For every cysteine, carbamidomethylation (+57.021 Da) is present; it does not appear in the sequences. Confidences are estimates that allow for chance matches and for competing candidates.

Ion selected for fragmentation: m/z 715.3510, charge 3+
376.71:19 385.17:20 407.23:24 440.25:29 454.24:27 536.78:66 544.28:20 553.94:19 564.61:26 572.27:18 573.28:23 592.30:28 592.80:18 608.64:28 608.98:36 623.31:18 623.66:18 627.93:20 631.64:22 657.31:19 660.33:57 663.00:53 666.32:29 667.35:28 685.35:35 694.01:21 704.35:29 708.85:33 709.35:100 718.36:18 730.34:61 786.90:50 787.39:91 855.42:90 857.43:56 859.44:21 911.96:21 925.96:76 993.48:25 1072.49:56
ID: ASYIHLQGSDLRPQFHQF, probable
Mods: none | Elemental formula: C98H142N28O27 | Precursor mass error: -13.4 ppm | Explained intensity: 58% | Cleavages seen: 9 of 17 | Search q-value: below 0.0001 | Measured neutral mass: 2143.031 Da | Order taken from the database: A1-S2, G8-D10, L11-F15, Q17-F18
Explained peaks:
| m/z | ion |
|---|---|
| 536.78 | y8(2+) |
| 544.28 | a5 |
| 572.27 | b5 |
| 657.31 | y11-18(2+) |
| 666.32 | y11(2+) |
| 667.35 | b6-18 |
| 685.35 | b6 |
| 709.35 | p-18(3+) |
| 730.34 | y12(2+) |
| 786.90 | y13(2+) |
| 787.39 | y13(2+) iso1 |
| 855.42 | y14(2+) |
| 857.43 | b15(2+) |
| 911.96 | y15(2+) |
| 925.96 | b16(2+) |
| 993.48 | y16(2+) |
| 1072.49 | b10 |

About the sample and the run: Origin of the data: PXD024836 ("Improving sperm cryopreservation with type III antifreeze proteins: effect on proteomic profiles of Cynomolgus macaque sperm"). The sample: organism: Macaca fascicularis; material: sperm. Protease for the digest: trypsin. Data acquired on timsTOF Pro.